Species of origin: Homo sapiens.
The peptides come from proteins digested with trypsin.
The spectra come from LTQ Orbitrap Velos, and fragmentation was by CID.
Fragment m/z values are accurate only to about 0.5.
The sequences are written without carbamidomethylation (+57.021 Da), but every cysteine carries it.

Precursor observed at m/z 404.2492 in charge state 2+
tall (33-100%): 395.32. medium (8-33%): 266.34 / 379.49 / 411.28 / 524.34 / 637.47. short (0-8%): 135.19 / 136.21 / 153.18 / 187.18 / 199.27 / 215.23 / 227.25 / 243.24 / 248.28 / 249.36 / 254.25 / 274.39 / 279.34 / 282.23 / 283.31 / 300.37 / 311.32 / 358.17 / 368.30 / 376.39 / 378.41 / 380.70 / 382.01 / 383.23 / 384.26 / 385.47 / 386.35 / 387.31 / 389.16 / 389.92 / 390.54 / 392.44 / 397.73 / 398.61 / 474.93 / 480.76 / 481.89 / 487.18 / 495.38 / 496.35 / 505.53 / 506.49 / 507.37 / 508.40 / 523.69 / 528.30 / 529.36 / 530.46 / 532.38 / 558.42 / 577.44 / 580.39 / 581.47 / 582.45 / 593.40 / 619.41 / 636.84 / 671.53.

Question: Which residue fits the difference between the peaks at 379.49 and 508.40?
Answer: Observed 128.91, residue mass 129.04, matched to glutamate (E).

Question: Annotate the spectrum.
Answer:
| m/z | ion |
|---|---|
| 153.18 | y1 +K[Label:13C(6)] |
| 266.34 | y2 +L |
| 379.49 | y3 +L |
| 508.40 | y4 +E |
| 300.37 | b3 +EGL |
| 282.23 | b3-H2O |
| 411.28 | b4-H2O |
| 524.34 | b5-H2O |
| 637.47 | b6-H2O |
| 395.32 | prec-H2O 2+ |

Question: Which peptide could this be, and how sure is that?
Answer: EGLELLK[Label:13C(6)]
Confidence: very high, 98%
Could also be: none

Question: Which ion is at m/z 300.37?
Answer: The annotation at m/z 300.37 is b3, which stands for the first 3 residues (EGL), charge 1+.

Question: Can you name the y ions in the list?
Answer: y1, y2, y3 and y4.